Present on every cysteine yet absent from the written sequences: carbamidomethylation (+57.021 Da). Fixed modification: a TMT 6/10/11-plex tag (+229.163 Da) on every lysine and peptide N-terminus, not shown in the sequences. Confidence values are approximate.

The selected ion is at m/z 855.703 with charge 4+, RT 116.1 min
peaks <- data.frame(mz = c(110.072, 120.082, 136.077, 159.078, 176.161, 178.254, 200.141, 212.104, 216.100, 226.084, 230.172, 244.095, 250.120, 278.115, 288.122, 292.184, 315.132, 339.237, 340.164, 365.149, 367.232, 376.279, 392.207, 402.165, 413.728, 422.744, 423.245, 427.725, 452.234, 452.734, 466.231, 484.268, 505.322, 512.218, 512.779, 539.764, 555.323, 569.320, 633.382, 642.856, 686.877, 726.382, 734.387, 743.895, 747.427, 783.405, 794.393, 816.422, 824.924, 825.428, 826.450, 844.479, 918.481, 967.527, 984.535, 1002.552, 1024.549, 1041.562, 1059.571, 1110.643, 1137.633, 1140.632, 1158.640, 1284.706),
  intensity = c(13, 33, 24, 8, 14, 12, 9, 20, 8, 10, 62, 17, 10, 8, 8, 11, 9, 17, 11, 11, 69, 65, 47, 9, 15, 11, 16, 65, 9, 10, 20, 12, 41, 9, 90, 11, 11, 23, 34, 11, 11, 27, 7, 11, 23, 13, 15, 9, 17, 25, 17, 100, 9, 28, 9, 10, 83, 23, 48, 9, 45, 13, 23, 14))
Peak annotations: 376.28 y1 +K, 505.32 y2 +E, 633.38 y3 +Q, 747.43 y4 +N, 844.48 y5 +P, 422.74 y5^2, 1002.55 y7 +GT, 1059.57 y8 +G, 1158.64 y9 +V, 367.23 b1 +H, 726.38 b4 +PFD, 783.41 b5 +G, 392.21 b5^2, 427.73 b6^2 +A, 967.53 b7 +L, 484.27 b7^2, 1024.55 b8 +G, 512.78 b8^2, 1137.63 b9 +I, 569.32 b9^2, 1284.71 b10 +F, 642.86 b10^2, 824.92 b13^2 +SNY, 984.54 y7-H2O, 1041.56 y8-H2O, 1140.63 y9-H2O, 734.39 b12-H2O^2, 339.24 a1, 159.08 internal-SA, 212.10 internal-PN, 216.10 internal-GGT, 226.08 internal-EN-H2O, 244.10 internal-EN, 250.12 internal-NY-CO, 278.12 internal-NY, 288.12 internal-SAE, 315.13 internal-AEN, 340.16 internal-PNQ, 365.15 internal-SNY, 402.17 internal-SAEN, 512.22 internal-FSNY, 110.07 imm H, 120.08 imm F, 136.08 imm Y, 230.17 intact tag, 825.43 b13^2 13C
Best match: HPFDGALGIFSNYVSAENIVGGTPNQEK (confidence 99%)
Modifications: only the fixed ones
Share of listed intensity explained: 85%
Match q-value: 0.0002
Protein: Reductive dehalogenase (Dhaf_0713, B8FVZ1)
Position in protein: 132-159
Residues whose order the peaks leave open: P2-D4, S11-Y13, V14-I19, G22-T23

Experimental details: The sample was sourced from Desulfitobacterium hafniense DCB-2. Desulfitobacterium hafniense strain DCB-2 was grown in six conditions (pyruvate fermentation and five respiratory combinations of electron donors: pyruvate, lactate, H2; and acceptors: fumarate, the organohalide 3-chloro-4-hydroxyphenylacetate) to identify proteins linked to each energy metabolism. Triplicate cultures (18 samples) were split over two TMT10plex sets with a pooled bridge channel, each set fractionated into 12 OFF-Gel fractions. The sample: strain: DCB-2; material: cells; extract: OFF-Gel peptide fraction; fraction: 01. Digestion enzyme: trypsin. The spectra come from Orbitrap Fusion Lumos, and fragmentation was by HCD.